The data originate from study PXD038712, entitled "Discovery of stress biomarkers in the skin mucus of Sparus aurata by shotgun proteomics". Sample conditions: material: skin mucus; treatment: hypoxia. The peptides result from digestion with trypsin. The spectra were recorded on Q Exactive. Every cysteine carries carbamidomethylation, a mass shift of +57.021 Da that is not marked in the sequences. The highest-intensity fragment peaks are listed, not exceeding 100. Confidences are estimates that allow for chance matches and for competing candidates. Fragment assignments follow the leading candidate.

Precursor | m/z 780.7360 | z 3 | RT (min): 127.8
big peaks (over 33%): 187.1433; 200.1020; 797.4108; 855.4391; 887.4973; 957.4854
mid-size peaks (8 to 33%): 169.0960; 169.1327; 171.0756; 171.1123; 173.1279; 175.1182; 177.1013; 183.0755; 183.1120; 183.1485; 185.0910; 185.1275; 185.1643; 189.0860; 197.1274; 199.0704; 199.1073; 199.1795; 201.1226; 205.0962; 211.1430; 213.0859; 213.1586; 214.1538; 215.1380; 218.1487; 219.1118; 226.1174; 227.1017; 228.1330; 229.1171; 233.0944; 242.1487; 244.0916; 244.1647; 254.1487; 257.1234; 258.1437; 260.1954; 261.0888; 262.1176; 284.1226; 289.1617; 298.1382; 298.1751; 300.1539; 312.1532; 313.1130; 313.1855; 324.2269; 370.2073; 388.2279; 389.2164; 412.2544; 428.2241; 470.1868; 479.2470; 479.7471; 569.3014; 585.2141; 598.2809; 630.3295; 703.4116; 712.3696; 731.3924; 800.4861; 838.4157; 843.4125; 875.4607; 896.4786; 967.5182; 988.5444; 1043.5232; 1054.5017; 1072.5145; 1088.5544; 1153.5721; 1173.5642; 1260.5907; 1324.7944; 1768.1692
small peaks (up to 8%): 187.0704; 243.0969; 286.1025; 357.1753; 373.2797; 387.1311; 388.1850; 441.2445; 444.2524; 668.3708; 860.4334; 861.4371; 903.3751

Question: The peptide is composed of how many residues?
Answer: Length: 21 residues.

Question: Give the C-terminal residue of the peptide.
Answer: Lysine, written K.

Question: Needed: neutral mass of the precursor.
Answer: Multiplying (m/z − 1.00728) by 3 gives a neutral mass of 2339.186 Da.

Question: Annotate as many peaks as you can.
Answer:
260.20 → y2 +LK
373.28 → y3 +L
187.14 → y3(2+)
731.39 → y6 +NED
860.43 → y7 +E
957.49 → y8 +P
479.25 → y8(2+)
1072.51 → y9 +D
1173.56 → y10 +T
1260.59 → y11 +S
200.10 → b2 +AQ
313.19 → b3 +L
441.24 → b4 +Q
569.30 → b5 +Q
668.37 → b6 +V
797.41 → b7 +E
896.48 → b8 +V
967.52 → b9 +A
843.41 → y7-NH3
1054.50 → y9-H2O
183.08 → b2-NH3
300.15 → internal-EVA
357.18 → internal-QVE
370.21 → internal-QLQ
470.19 → internal-PENE
585.21 → internal-PENED
861.44 → y7+i

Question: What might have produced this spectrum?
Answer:
#1 AQLQQVEVALSTDPENEDLLK	confident

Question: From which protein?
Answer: Survival of motor neuron-related-splicing factor 30 (SMNDC1, A0A671UZZ2), residues 14 to 34.